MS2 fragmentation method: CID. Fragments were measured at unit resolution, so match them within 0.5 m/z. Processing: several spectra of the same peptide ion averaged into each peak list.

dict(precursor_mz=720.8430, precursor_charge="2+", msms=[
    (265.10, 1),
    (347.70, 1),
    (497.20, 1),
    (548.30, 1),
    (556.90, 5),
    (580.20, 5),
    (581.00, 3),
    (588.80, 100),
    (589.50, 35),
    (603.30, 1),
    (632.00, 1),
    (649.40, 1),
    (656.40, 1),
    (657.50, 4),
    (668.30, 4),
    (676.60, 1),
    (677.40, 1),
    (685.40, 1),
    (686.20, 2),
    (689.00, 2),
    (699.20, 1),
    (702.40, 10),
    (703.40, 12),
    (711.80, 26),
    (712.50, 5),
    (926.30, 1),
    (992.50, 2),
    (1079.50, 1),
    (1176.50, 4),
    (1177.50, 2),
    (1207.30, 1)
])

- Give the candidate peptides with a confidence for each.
  1. YTPSNQM[Oxidation]GQALSK - confident, 99%

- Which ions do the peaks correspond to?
  265.10 (b2), 588.80 (y11(2+)), 711.80 (parent-H2O(2+)), 992.50 (y9), 1176.50 (y11), 1177.50 (y11+i)

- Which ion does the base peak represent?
  The peak at m/z 588.80 is the ion y11(2+), which here means the last 11 residues (PSNQMGQALSK), charge 2+.